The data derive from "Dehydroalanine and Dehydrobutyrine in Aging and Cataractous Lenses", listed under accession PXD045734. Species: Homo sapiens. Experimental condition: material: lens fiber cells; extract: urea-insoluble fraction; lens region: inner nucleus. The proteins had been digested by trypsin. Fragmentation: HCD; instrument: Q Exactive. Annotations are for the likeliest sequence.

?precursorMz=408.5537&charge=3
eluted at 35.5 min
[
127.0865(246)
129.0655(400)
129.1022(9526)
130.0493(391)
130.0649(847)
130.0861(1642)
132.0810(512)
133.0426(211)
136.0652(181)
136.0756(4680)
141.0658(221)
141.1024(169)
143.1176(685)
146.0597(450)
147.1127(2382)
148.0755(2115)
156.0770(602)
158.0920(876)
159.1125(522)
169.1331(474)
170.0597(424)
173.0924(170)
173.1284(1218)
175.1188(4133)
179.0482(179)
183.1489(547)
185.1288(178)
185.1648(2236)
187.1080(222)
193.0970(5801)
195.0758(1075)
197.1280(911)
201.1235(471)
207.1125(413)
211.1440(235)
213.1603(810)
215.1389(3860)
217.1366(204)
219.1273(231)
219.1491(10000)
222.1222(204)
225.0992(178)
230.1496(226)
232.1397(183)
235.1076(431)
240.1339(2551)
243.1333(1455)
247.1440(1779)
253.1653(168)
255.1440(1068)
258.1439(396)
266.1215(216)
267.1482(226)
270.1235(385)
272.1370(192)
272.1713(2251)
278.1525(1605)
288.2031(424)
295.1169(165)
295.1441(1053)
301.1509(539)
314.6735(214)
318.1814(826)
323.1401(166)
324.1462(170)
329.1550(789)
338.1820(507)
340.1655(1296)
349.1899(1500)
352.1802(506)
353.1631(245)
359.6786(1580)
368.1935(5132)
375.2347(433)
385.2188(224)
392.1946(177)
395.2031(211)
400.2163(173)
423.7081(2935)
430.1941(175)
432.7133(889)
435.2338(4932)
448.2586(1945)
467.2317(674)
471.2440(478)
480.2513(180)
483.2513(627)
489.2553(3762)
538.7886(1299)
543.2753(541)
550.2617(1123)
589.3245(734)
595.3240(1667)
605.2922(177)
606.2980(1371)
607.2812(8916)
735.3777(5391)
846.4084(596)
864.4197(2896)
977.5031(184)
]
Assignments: 136.0756 (Y immonium), 158.0920 (y1-NH3+), 175.1188 (y1+), 185.1648 (int(VL-CO)), 213.1603 (int(VL)), 215.1389 (int(LE-CO)), 219.1491 (a2+), 230.1496 (int(EK-CO)), 240.1339 (int(EK-H2O)), 243.1333 (int(LE)), 247.1440 (b2+), 255.1440 (y2-NH3+), 258.1439 (int(EK)), 272.1713 (y2+), 301.1509 (int(KGD)), 359.6786 (y6-NH3++), 368.1935 (y6++), 423.7081 (y7-H2O++), 430.1941 (int(EKGD)), 432.7133 (y7++), 435.2338 (y3+), 480.2513 (y8-H2O++), 489.2553 (y8++), 538.7886 (y9++), 550.2617 (y4+), 607.2812 (y5+), 735.3777 (y6+), 846.4084 (y7-H2O+), 864.4197 (y7+), 977.5031 (y8+)
Top candidate: FVLEKGDYPR (confidence 0.99)
Bonds covered: 9 of 9
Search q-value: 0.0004
Organism: Homo sapiens
Measured neutral mass: 1222.639 Da
Residues the ladder does not order: none